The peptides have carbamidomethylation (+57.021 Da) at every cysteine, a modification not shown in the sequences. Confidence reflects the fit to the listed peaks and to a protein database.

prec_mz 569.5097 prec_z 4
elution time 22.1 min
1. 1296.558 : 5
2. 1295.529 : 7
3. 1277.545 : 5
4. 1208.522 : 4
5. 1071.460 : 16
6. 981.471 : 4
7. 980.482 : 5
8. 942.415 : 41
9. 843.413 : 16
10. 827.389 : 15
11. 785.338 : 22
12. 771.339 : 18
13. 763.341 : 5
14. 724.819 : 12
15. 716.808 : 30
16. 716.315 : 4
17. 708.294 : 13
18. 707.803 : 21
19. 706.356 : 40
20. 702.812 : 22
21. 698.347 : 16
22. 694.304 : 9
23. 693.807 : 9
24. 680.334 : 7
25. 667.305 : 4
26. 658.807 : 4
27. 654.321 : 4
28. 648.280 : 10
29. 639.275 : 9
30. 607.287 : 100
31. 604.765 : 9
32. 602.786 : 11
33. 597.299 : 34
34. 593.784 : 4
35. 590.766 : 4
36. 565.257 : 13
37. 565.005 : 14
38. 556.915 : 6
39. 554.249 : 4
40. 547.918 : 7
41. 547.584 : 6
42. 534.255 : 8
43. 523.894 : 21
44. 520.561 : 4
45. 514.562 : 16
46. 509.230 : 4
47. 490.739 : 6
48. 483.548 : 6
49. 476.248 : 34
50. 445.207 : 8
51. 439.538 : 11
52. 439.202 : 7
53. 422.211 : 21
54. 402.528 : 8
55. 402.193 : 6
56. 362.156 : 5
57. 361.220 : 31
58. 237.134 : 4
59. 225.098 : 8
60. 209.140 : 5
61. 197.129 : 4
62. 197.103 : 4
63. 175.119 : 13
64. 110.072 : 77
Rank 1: [Gln->pyro-Glu]-QLRTDTEDEHSHHVMDSVR, 0.99
Modifications: cyclisation to pyroglutamate on the N-terminus; Monoisotopic mass: 2274.0084 Da; Mass error: +0.6 ppm; Intensity explained: 83%; Backbone bonds with an ion: 13 of 18; Protein's organism: Homo sapiens; Order taken from the database: Q1-D5, S17-V18
Fragment ions:
1. 1296.558 : 5 none
2. 1295.529 : 7 none
3. 1277.545 : 5 b11-H2O
4. 1208.522 : 4 b10
5. 1071.460 : 16 b9
6. 981.471 : 4 none
7. 980.482 : 5 y8
8. 942.415 : 41 b8
9. 843.413 : 16 y7
10. 827.389 : 15 b7
11. 785.338 : 22 b13^2
12. 771.339 : 18 none
13. 763.341 : 5 none
14. 724.819 : 12 y12^2
15. 716.808 : 30 b12^2
16. 716.315 : 4 none
17. 708.294 : 13 b12-NH3^2
18. 707.803 : 21 b12-H2O^2
19. 706.356 : 40 y6
20. 702.812 : 22 none
21. 698.347 : 16 b6
22. 694.304 : 9 none
23. 693.807 : 9 none
24. 680.334 : 7 b6-H2O
25. 667.305 : 4 y11^2
26. 658.807 : 4 none
27. 654.321 : 4 none
28. 648.280 : 10 b11^2
29. 639.275 : 9 b11-H2O^2
30. 607.287 : 100 y5
31. 604.765 : 9 b10^2
32. 602.786 : 11 y10^2
33. 597.299 : 34 b5
34. 593.784 : 4 y10-H2O^2
35. 590.766 : 4 none
36. 565.257 : 13 p-NH3^4
37. 565.005 : 14 p-H2O^4
38. 556.915 : 6 b14^3
39. 554.249 : 4 none
40. 547.918 : 7 none
41. 547.584 : 6 none
42. 534.255 : 8 y9^2
43. 523.894 : 21 b13^3
44. 520.561 : 4 none
45. 514.562 : 16 none
46. 509.230 : 4 none
47. 490.739 : 6 y8^2
48. 483.548 : 6 y12^3
49. 476.248 : 34 y4
50. 445.207 : 8 y11^3
51. 439.538 : 11 none
52. 439.202 : 7 none
53. 422.211 : 21 y7^2
54. 402.528 : 8 y10^3+i
55. 402.193 : 6 y10^3
56. 362.156 : 5 internal-HSH
57. 361.220 : 31 y3
58. 237.134 : 4 internal-HV
59. 225.098 : 8 internal-HS
60. 209.140 : 5 internal-HV-CO
61. 197.129 : 4 a2
62. 197.103 : 4 internal-HS-CO
63. 175.119 : 13 y1
64. 110.072 : 77 imm. H

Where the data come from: The sample was taken from Homo sapiens. Enzymatic digestion was performed using trypsin. MS/MS fragmentation: HCD.